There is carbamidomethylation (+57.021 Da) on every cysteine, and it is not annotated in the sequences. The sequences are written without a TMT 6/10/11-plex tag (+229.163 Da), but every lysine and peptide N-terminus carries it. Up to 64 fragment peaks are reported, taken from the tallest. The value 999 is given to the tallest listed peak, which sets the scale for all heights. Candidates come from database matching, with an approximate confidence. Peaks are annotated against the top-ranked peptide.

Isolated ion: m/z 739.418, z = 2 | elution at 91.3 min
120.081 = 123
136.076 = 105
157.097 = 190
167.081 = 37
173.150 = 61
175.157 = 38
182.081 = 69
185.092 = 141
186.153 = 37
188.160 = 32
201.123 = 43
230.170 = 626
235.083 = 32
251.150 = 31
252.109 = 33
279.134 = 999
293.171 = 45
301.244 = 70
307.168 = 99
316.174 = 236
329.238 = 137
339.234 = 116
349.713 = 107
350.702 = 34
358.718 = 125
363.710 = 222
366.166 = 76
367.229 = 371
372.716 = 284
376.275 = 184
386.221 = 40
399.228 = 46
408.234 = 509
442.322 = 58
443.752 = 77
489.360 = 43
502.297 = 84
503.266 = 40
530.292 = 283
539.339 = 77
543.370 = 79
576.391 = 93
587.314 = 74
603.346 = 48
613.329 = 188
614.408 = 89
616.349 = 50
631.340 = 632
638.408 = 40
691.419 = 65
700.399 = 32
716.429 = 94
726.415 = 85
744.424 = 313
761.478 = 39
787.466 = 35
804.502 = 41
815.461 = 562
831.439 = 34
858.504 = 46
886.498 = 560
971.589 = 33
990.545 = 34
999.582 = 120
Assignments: y2 at 279.134; b3 at 631.340; intact tag at 230.170; b5 at 815.461; b6 at 886.498; b5 2+ at 408.234; b1 at 367.229; b4 at 744.424; b2 at 530.292; int SP-CO at 157.097; b3-H2O at 613.329; int SP at 185.092; b7 at 999.582; a1 at 339.234; immonium Y at 136.076; a4 at 716.429; b4-H2O at 726.415; a2 at 502.297; b6 2+ at 443.752; y3 at 366.166; y1 at 182.081; a3 at 603.346; b5-H2O 2+ at 399.228; a6 at 858.504; int LS at 201.123; int SP-H2O at 167.081; a5 at 787.466; a7 at 971.589
Sequences that fit:
- HYTIAALLSPY (confident, 99%)
Molecular formula: C68[13C]4H109N14[15N]O18
Calculated monoisotopic mass: 1476.8180 Da
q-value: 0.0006
Neutral mass: 1476.821 Da
Residues whose order the peaks leave open: none

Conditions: In terms of species, the sample is from Mus musculus. Conditions of this sample: material: liver. The peptides come from proteins digested with trypsin. Which instrument? Q Exactive HF.